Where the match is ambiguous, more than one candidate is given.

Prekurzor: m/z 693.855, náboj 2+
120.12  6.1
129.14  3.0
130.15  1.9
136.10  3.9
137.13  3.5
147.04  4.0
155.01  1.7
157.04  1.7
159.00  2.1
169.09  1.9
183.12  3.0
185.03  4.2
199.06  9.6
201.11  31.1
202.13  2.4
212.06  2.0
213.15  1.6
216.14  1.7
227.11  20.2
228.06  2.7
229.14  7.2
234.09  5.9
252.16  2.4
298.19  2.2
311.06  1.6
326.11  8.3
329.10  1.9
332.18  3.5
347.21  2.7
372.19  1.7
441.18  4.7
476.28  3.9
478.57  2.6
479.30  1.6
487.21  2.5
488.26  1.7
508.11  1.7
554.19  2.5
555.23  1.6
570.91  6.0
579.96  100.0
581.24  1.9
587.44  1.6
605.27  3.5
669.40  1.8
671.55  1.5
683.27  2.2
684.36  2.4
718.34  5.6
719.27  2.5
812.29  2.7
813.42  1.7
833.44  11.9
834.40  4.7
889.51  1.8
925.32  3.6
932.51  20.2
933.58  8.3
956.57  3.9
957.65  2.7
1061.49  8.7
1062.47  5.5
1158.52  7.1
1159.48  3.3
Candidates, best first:
* DLPEVDLEELSK, probability 0.99
Modified residues: none
Chemical formula: C60H99N13O24
Share of listed intensity explained: 66%
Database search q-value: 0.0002
Protein: 25S rRNA (cytosine(2870)-C(5))-methyltransferase (NOP2, P40991)
Location: 72-83
Observed mass: 1385.695 Da
Interpreted peaks: 129.14 [y1-18], 147.04 [y1], 201.11 [a2], 229.14 [b2], 234.09 [y2], 298.19 [a3], 326.11 [b3], 347.21 [y3], 476.28 [y4], 554.19 [b5], 579.96 [y10^2+], 605.27 [y5], 718.34 [y6], 719.27 [y6 isotope], 833.44 [y7], 834.40 [y7 isotope], 932.51 [y8], 933.58 [y8 isotope], 1061.49 [y9], 1062.47 [y9 isotope], 1158.52 [y10], 1159.48 [y10 isotope]

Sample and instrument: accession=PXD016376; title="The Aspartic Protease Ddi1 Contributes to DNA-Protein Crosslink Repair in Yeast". Organism: Saccharomyces cerevisiae. The sample was digested using trypsin. Acquisition: HCD on Orbitrap Fusion. Fragments were measured at unit resolution, so match them within 0.5 m/z.